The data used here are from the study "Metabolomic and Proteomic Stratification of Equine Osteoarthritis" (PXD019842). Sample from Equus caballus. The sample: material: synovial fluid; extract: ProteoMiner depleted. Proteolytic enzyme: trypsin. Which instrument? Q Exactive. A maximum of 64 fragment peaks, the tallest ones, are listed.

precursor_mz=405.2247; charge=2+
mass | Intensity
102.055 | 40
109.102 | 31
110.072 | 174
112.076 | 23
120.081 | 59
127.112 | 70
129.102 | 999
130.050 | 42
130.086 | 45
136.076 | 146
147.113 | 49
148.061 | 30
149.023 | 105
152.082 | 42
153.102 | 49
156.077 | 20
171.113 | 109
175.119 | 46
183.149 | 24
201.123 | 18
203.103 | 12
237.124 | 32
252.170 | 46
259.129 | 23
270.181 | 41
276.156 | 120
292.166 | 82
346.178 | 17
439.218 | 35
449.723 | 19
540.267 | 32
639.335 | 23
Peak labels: 147.11 is y1, 276.16 is y2, 439.22 is y3, 639.34 is y5, 171.11 is b2, 129.10 is y1-18, 130.09 is y1-17, 259.13 is y2-17, 153.10 is b2-18, 102.06 is imm(E), 136.08 is imm(Y)
Peptide call: LGTVYEK
Certainty: 30%
Close rivals: AVVYTEK (25%)
Another sequence also explains some of the peaks.